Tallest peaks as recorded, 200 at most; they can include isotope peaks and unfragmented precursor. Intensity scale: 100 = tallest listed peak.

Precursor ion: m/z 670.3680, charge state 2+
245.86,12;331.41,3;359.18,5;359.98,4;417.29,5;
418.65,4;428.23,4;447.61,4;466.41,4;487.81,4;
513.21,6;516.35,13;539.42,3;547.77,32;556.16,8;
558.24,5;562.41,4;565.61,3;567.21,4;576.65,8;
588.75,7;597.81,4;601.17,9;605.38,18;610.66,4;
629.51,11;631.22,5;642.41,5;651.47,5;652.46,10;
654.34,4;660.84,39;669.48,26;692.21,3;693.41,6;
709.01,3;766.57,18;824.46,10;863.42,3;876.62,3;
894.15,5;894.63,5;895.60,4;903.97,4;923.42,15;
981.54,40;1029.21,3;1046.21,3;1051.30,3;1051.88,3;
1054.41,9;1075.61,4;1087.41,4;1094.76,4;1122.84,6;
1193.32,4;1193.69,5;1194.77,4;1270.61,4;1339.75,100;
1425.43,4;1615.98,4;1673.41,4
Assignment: MNISQHIVQAAK [99%]
Chemical formula: C57H98N18O17S
Matched intensity: 36%
Organism: Desulfonema magnum
Neutral mass: 1338.721 Da
Stretches of unproven order: M1-N2, Q9-A11
Peak labels: 981.54 y9, 547.77 y10^2, 766.57 y7, 923.42 b8, 516.35 y5, 245.86 b2, 629.51 y6, 824.46 b7, 556.16 b5-H2O, 693.41 b6-H2O, 1193.69 b11, 359.18 b3, 894.63 y8, 417.29 y4, 428.23 b4-H2O, 1194.77 b11 iso1, 1094.76 y10, 876.62 y8-H2O, 331.41 a3

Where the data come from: The sample is from Desulfonema magnum str. Montpellier. The sample: material: cells; medium: 3-phenylpropanoate; extract: whole-cell lysate, in-solution tryptic digest (shotgun). Digestion of the proteins employed trypsin. Acquired on Bruker Daltonics amaZon series. MS2 resolution: low (0.5 m/z tolerance).